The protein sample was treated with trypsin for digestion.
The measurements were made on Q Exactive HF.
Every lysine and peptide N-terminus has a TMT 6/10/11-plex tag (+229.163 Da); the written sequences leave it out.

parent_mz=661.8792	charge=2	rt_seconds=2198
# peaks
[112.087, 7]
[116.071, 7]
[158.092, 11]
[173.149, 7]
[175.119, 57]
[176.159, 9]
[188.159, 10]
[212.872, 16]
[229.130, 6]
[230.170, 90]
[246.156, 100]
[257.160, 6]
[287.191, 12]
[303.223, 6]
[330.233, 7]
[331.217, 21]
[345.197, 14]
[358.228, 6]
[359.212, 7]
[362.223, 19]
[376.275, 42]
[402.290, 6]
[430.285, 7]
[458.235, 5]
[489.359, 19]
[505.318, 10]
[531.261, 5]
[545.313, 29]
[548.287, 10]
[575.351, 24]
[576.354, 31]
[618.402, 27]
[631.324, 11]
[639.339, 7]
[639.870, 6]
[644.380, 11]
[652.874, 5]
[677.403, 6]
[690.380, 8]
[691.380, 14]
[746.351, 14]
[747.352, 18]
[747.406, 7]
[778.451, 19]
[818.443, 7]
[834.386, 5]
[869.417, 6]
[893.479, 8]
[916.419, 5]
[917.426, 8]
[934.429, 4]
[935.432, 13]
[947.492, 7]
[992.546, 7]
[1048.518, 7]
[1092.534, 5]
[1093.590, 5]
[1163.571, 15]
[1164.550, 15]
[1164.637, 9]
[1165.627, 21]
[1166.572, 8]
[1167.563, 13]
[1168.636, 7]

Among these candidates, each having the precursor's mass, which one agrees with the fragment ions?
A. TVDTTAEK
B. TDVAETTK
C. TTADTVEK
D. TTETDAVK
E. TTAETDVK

Answer: A, TVDTTAEK.

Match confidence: high, 99%
Explained peaks: 230.170 -> whole tag | 303.223 -> a(1) | 331.217 -> b(1) | 376.275 -> y(1) | 402.290 -> a(2) | 430.285 -> b(2) | 505.318 -> y(2) | 545.313 -> b(3) | 576.354 -> y(3) | 652.874 -> prec-H2O++ | 677.403 -> y(4) | 747.406 -> b(5) | 778.451 -> y(5) | 818.443 -> b(6) | 893.479 -> y(6) | 947.492 -> b(7) | 992.546 -> y(7)
Probably mixed in: GAGTDDSTLVR [z=2] - 175.119 -> y(1) | 358.228 -> b(2) | 575.351 -> y(5) | 631.324 -> b(5) | 690.380 -> y(6) | 746.351 -> b(6) | 934.429 -> b(8)